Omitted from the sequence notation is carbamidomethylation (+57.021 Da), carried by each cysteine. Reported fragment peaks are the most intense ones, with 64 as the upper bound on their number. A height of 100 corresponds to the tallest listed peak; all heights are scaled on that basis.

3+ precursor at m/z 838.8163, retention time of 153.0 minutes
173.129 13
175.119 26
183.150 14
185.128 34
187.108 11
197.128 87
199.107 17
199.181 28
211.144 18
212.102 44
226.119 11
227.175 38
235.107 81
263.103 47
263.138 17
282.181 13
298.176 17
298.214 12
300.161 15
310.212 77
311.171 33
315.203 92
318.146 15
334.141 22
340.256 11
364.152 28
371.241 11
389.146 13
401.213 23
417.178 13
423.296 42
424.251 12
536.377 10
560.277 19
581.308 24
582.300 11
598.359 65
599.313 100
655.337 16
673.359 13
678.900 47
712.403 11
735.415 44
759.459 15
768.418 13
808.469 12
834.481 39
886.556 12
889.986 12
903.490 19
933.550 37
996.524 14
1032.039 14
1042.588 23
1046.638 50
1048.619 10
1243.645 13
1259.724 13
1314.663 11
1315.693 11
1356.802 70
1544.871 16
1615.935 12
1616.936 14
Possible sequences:
1) DFTPVILLASTPNVLVVHPSVPAK (confidence 0.99)
Mass error: +0.5 ppm
Cleavages seen: 14 of 23
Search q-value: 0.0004
Source protein: Extra-cytoplasmic solute receptor protein (bug, Q1LG75)
Position in protein: 119-142
Protein's organism: Cupriavidus metallidurans
Assignments: {"y3": 315.203, "y6": 598.359, "y7": 735.415, "y8": 834.481, "y9": 933.550, "y10": 1046.638, "y12": 1259.724, "y13": 1356.802, "y13++": 678.900, "y15": 1544.871, "y16": 1615.935, "y16++": 808.469, "b2": 263.103, "b3": 364.152, "b5": 560.277, "b6": 673.359, "y3-NH3": 298.176, "b6-H2O": 655.337, "b7-H2O": 768.418, "b20-NH3++": 1042.588, "a2": 235.107, "int(LA)": 185.128, "int(SV)": 187.108, "int(PV)": 197.128, "int(TP)": 199.107, "int(IL-CO)": 199.181, "int(PN)": 212.102, "int(IL)": 227.175, "int(LLA)": 298.214, "int(PVI)": 310.212, "int(PNV)": 311.171, "int(PVIL)": 423.296, "y16 isotope": 1616.936}

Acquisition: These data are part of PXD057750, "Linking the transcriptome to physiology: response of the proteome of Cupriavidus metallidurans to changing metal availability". The sample under study is from Cupriavidus metallidurans CH34. Conditions of this sample: medium: Tris-buffered mineral salt medium with sodium gluconate. The sample was digested using trypsin. Spectra from Orbitrap Exploris 480, fragmentation method HCD.